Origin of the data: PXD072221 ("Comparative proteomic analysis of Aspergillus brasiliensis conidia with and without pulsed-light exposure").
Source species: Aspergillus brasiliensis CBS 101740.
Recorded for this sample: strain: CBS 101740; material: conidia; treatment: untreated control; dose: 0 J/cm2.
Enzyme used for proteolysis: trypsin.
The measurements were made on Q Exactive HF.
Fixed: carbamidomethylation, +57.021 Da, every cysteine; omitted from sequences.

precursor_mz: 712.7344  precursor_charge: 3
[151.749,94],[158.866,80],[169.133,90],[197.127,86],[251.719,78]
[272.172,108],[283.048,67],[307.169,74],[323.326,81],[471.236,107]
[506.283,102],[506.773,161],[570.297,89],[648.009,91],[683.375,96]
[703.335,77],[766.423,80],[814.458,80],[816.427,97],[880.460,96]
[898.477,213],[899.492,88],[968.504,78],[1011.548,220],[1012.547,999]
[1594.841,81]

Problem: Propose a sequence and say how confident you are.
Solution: YHAVVLTNIIPVLNSTEPR
Match confidence: firm

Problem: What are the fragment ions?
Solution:
272.172 y2
703.335 y6
816.427 y7
1012.547 y9
506.773 y9++
471.236 b4
570.297 b5
683.375 b6
898.477 b8
1011.548 b9
506.283 b9++
766.423 b7-H2O
880.460 b8-H2O
169.133 internal PV-CO
197.127 internal PV

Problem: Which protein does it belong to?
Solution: Importin N-terminal domain-containing protein (ASPBRDRAFT_56481, A0A1L9UGB0), residues 450 to 468.

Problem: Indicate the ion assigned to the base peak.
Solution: m/z 1012.547 corresponds to y9, i.e. the last 9 residues (PVLNSTEPR), charge 1+.

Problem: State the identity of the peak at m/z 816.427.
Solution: m/z 816.427 = y7; the last 7 residues (LNSTEPR), charge 1+.